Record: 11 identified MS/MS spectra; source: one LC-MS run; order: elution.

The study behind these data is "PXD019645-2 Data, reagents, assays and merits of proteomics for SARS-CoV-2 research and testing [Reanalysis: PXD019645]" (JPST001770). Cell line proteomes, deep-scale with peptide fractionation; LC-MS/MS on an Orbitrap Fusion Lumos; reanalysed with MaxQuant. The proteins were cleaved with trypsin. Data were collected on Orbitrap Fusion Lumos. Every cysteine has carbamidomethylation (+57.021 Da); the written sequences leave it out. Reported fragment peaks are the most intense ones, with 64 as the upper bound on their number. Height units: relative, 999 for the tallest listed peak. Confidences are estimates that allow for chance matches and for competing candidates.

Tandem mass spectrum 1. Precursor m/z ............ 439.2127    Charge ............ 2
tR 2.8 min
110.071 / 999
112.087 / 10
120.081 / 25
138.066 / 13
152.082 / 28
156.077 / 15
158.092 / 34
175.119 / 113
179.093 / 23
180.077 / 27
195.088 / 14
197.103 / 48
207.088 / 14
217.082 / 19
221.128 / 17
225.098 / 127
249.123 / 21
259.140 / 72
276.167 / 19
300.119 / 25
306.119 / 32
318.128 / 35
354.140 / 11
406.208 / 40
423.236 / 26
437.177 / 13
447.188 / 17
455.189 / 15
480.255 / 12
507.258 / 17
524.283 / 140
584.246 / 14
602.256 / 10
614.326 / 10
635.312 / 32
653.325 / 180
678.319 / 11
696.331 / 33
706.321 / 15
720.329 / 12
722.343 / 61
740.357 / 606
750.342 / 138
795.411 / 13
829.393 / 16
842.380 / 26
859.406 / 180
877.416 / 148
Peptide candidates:
- HSETFTR - high, 99%
Explained peaks:
imm. H: 110.07
imm. R-NH3: 112.09
imm. F: 120.08
y(1)-NH3: 158.09
y(1): 175.12
a(2): 197.10
b(2)-H2O: 207.09
internal SE: 217.08
internal TF-CO: 221.13
b(2): 225.10
internal TF: 249.12
y(2)-NH3: 259.14
y(2): 276.17
internal SET-H2O: 300.12
internal SET: 318.13
b(3): 354.14
y(3)-NH3: 406.21
y(3): 423.24
b(4)-H2O: 437.18
b(4): 455.19
y(4)-NH3: 507.26
y(4): 524.28
b(5)-H2O: 584.25
b(5): 602.26
y(5)-H2O: 635.31
y(5): 653.33
y(6)-H2O: 722.34
y(6): 740.36
precursor: 877.42

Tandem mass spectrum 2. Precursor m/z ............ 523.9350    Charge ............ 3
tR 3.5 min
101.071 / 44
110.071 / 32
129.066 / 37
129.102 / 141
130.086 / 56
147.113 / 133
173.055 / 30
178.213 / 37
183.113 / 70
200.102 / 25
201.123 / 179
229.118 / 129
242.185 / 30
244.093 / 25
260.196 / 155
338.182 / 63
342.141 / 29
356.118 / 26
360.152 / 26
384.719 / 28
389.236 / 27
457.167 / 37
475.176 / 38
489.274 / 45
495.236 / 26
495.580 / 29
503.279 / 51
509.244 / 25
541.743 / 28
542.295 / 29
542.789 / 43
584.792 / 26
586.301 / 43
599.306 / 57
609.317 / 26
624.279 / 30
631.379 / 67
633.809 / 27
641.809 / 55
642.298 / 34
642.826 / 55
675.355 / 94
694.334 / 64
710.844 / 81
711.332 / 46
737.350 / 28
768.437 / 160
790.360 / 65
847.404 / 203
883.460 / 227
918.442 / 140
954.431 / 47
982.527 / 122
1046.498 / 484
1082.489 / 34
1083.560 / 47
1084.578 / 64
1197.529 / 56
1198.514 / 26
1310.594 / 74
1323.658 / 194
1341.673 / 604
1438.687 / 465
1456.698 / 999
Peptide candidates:
- IDGSNTVDHKNEIK - high, 99%
Explained peaks:
imm. H: 110.07
y(1)-H2O: 129.10
y(1)-NH3: 130.09
y(1): 147.11
internal DG: 173.06
a(2): 201.12
b(2): 229.12
y(2)-H2O: 242.19
internal NE: 244.09
y(2): 260.20
internal GSNT: 360.15
y(6) 2+: 384.72
y(3): 389.24
y(4): 503.28
internal HKNE: 509.24
y(9) 2+: 542.30
y(10) 2+: 599.31
y(5): 631.38
y(11) 2+: 642.83
y(6): 768.44
y(7): 883.46
y(8): 982.53
y(9): 1083.56
b(12): 1310.59
y(12)-H2O: 1323.66
y(12): 1341.67
y(13)-H2O: 1438.69
y(13): 1456.70

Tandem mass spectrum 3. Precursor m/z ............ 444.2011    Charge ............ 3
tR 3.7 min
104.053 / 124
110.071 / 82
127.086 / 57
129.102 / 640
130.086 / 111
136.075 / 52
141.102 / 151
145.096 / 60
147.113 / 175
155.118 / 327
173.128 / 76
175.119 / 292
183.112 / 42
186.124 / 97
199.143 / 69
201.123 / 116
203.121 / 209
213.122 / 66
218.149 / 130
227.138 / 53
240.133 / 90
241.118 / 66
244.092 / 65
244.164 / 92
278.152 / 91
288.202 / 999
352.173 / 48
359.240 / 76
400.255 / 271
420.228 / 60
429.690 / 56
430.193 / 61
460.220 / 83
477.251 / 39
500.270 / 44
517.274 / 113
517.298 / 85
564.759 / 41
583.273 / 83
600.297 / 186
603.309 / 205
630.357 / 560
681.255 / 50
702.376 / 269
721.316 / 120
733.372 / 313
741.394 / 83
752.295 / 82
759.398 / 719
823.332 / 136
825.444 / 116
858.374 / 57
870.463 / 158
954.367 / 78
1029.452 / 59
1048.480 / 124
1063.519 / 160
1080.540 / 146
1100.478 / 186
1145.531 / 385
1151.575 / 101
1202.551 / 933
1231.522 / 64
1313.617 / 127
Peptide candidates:
- VMAGNHGEDAAMK - fairly high, 90%
Explained peaks:
imm. M: 104.05
imm. H: 110.07
y(1)-H2O: 129.10
y(1)-NH3: 130.09
y(1): 147.11
a(2): 203.12
y(2): 278.15
y(4): 420.23
y(8) 2+: 429.69
y(8) 2+ iso1: 430.19
y(7): 721.32
y(8): 858.37
y(10): 1029.45
y(11): 1100.48
y(12): 1231.52

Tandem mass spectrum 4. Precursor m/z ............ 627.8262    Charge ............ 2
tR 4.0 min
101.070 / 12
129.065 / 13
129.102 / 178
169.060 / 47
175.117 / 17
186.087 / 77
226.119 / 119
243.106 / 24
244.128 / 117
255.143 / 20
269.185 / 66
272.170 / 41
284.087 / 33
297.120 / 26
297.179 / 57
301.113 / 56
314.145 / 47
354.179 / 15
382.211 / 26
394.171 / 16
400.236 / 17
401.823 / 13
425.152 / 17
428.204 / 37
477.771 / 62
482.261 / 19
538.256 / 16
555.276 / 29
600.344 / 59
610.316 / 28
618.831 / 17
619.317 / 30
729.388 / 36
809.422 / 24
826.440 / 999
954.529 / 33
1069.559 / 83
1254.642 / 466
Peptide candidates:
- GQDKPESLQPR - high, 99%
Explained peaks:
imm. Q: 101.07
b(2)-NH3: 169.06
y(1): 175.12
b(2): 186.09
internal QP: 226.12
internal DK: 244.13
y(2)-NH3: 255.14
y(2): 272.17
b(3)-NH3: 284.09
b(3): 301.11
y(8) 2+: 477.77
internal PESLQ: 555.28
y(5): 600.34
y(6): 729.39
y(7): 826.44
y(8): 954.53
y(9): 1069.56
precursor: 1254.64

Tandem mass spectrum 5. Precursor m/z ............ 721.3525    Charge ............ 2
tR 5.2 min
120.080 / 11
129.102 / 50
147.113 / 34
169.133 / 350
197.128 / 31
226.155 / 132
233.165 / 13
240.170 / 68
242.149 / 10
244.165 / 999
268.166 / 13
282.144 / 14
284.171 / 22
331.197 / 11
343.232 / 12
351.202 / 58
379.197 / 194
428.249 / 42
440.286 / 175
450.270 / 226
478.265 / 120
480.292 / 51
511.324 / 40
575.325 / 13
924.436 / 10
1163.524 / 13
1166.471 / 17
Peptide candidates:
- FLQEHEETPPSK - fairly high, 90%
Explained peaks:
imm. F: 120.08
y(1)-H2O: 129.10
y(1): 147.11
a(2): 233.17
y(3): 331.20
y(4): 428.25
y(8): 924.44
y(10)-H2O: 1163.52

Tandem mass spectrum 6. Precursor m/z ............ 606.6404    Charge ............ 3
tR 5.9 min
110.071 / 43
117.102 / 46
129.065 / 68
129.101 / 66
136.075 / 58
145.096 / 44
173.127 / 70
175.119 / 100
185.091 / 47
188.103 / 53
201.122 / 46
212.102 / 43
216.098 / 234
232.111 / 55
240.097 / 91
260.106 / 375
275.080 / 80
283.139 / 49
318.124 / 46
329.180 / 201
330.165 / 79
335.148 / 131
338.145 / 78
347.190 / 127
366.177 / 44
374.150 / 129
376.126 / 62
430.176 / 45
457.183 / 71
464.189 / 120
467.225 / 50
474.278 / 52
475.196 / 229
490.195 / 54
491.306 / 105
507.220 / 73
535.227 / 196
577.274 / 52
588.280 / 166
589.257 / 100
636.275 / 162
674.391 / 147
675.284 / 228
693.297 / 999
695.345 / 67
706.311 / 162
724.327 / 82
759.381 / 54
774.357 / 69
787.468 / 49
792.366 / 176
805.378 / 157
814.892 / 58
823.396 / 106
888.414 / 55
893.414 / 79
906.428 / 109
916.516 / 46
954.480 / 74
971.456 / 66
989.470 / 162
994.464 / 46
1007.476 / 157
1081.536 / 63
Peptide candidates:
- ATQQNTEEELSLGNKR - fairly high, 90%
Explained peaks:
a(2): 145.10
y(1): 175.12
b(3)-H2O: 283.14
y(4): 474.28
y(6): 674.39
y(12) 2+: 695.35
y(13) 2+: 759.38
y(7): 787.47
y(14)-NH3 2+: 814.89
y(14) 2+: 823.40
y(8): 916.52

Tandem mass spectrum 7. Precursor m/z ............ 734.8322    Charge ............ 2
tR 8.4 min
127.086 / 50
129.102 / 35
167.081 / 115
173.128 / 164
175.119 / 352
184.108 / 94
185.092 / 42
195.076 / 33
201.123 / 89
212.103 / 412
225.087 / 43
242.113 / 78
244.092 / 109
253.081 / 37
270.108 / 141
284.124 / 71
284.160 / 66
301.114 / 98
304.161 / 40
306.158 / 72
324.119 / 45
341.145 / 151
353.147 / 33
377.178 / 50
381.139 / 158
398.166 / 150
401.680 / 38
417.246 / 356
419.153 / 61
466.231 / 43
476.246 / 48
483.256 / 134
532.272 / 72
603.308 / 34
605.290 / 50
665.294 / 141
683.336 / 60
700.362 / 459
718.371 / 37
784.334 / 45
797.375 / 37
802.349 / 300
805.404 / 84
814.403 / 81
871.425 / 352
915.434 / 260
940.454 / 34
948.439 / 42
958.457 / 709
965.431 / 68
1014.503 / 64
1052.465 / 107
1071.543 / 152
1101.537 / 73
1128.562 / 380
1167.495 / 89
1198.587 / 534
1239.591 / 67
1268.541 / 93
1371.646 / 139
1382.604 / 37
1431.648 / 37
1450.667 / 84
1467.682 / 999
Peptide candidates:
- SLTDSCSLEVSDR - high, 99%
Explained peaks:
a(2): 173.13
y(1): 175.12
b(2): 201.12
b(3)-H2O: 284.16
y(3): 377.18
y(4): 476.25
y(5): 605.29
y(6)-H2O: 700.36
y(6): 718.37
y(7): 805.40
y(8): 965.43
y(9): 1052.47
y(10): 1167.50
y(11): 1268.54

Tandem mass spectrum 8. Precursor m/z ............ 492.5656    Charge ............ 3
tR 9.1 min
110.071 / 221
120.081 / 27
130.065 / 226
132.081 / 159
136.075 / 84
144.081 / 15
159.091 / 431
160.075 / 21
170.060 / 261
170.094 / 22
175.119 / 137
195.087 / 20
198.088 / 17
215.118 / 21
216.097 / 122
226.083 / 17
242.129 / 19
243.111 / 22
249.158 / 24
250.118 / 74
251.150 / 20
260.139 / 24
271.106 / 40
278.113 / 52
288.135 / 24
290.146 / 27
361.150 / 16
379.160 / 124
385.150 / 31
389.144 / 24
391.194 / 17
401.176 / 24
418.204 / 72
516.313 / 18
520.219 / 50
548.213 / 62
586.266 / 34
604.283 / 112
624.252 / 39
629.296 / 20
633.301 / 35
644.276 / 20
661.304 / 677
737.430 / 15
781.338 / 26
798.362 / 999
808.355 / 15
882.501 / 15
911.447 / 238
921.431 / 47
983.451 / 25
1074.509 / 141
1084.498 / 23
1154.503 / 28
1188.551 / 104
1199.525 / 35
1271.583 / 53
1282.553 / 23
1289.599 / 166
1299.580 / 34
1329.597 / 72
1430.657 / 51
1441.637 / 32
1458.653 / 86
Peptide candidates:
- WTNYIHGWQDR - high, 99%
Explained peaks:
imm. H: 110.07
imm. Y: 136.08
imm. W: 159.09
y(1): 175.12
internal HG: 195.09
internal TN-H2O: 198.09
internal TN: 216.10
internal NY-CO: 250.12
internal IH: 251.15
a(2): 260.14
internal NY: 278.11
b(2): 288.14
y(2): 290.15
internal TNY-H2O: 361.15
internal TNY: 379.16
b(3)-NH3: 385.15
internal NYI: 391.19
y(3)-NH3: 401.18
y(3): 418.20
b(4)-NH3: 548.21
y(4)-H2O: 586.27
y(4): 604.28
y(5)-NH3: 644.28
y(5): 661.30
y(6)-NH3: 781.34
y(6): 798.36
y(7): 911.45
y(8): 1074.51
y(9): 1188.55
y(10)-H2O: 1271.58
y(10): 1289.60

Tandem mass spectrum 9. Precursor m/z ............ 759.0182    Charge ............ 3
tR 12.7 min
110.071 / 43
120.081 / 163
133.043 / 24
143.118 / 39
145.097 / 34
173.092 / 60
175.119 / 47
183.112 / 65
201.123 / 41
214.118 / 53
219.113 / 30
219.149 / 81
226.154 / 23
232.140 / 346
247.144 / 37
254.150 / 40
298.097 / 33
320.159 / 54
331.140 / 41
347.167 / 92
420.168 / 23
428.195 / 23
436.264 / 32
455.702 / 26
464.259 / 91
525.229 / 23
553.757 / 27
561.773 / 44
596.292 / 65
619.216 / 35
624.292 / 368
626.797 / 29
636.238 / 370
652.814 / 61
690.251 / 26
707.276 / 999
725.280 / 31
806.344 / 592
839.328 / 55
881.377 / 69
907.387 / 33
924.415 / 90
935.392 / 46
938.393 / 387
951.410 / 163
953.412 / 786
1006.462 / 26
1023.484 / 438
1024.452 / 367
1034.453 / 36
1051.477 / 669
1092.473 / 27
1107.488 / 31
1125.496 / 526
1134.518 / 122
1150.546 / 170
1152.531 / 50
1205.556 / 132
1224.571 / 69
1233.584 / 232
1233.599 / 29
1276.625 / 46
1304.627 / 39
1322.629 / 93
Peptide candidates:
- VNIHCPCGLVTAFVACEDGR - high, 99%
Explained peaks:
imm. H: 110.07
imm. F: 120.08
imm. C(cam): 133.04
internal TA-CO: 145.10
internal TA: 173.09
y(1): 175.12
internal VT-H2O: 183.11
internal VT: 201.12
b(2): 214.12
internal AF: 219.11
internal FV-CO: 219.15
y(2): 232.14
internal FV: 247.14
internal HC: 298.10
internal TAF: 320.16
internal CGL: 331.14
y(3): 347.17
internal PCGL: 428.20
a(4): 436.26
b(4): 464.26
a(5): 596.29
y(5)-NH3: 619.22
b(5): 624.29
y(5): 636.24
b(12)-H2O 2+: 652.81
y(6)-NH3: 690.25
y(6): 707.28
y(7): 806.34
b(7): 881.38
b(8): 938.39
y(8): 953.41
a(9): 1023.48
y(9): 1024.45
b(9)-NH3: 1034.45
b(9): 1051.48
y(10)-H2O: 1107.49
y(10): 1125.50
b(10): 1150.55
y(11): 1224.57
b(11)-H2O: 1233.58
b(12)-H2O: 1304.63
b(12): 1322.63

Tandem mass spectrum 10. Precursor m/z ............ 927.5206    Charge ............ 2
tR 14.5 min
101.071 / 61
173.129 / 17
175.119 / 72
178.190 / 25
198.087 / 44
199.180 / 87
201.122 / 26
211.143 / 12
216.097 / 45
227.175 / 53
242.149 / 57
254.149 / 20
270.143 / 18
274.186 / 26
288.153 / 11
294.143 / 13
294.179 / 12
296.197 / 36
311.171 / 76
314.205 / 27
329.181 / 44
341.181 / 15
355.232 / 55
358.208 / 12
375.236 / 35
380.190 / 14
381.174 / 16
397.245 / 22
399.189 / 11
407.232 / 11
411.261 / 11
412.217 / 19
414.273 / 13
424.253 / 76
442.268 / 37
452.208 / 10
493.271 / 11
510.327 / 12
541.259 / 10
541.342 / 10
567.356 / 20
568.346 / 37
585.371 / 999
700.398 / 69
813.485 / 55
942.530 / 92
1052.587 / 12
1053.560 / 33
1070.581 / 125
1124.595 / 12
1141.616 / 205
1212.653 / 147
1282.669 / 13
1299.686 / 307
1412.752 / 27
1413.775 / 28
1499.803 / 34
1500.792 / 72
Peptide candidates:
- ILQSLSAAQELDPLTVR - high, 99%
Explained peaks:
imm. Q: 101.07
internal SL-CO: 173.13
y(1): 175.12
internal QS-H2O: 198.09
a(2): 199.18
internal SL: 201.12
internal PL: 211.14
internal QS: 216.10
b(2): 227.18
internal LQ: 242.15
internal SLS-H2O: 270.14
y(2): 274.19
internal SLS: 288.15
internal LTV-H2O: 296.20
internal LQS-H2O: 311.17
internal LTV: 314.21
internal LQS: 329.18
b(3): 355.23
y(3)-NH3: 358.21
y(3): 375.24
internal PLTV: 411.26
a(4): 414.27
b(4)-H2O: 424.25
b(4): 442.27
y(5)-H2O: 567.36
y(5)-NH3: 568.35
y(5): 585.37
y(6): 700.40
y(7): 813.49
y(8): 942.53
y(9)-NH3: 1053.56
y(9): 1070.58
y(10)-NH3: 1124.60
y(10): 1141.62
y(11): 1212.65
y(12)-NH3: 1282.67
y(12): 1299.69
y(14): 1499.80

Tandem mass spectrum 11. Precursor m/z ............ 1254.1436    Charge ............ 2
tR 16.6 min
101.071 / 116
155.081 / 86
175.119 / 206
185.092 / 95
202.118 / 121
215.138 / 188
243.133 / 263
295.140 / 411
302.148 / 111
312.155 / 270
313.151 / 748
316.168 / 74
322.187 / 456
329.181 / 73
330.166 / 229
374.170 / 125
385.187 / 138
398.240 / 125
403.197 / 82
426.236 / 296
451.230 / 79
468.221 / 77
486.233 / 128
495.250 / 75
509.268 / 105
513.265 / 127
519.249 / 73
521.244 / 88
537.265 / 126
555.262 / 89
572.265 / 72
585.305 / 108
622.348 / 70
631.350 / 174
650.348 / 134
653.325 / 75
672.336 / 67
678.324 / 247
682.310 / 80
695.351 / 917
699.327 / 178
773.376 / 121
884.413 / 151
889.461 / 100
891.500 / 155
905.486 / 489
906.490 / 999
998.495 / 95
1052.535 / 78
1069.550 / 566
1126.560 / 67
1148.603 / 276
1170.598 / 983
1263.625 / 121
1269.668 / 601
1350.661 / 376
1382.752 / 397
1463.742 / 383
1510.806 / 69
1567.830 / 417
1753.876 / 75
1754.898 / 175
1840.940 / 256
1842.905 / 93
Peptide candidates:
- ELPSQLSGEGQLVTYPLPFEFR - fairly high, 85%
Explained peaks:
imm. Q: 101.07
y(1): 175.12
a(2): 215.14
b(2): 243.13
internal PSQ-H2O: 295.14
internal PSQ: 313.15
y(2): 322.19
internal SQL: 329.18
internal PFE: 374.17
internal GQLV: 398.24
internal LPSQ: 426.24
y(3): 451.23
internal PSQLS: 513.27
b(5)-H2O: 537.27
b(6)-H2O: 650.35
y(5)-NH3: 678.32
y(5): 695.35
y(7): 905.49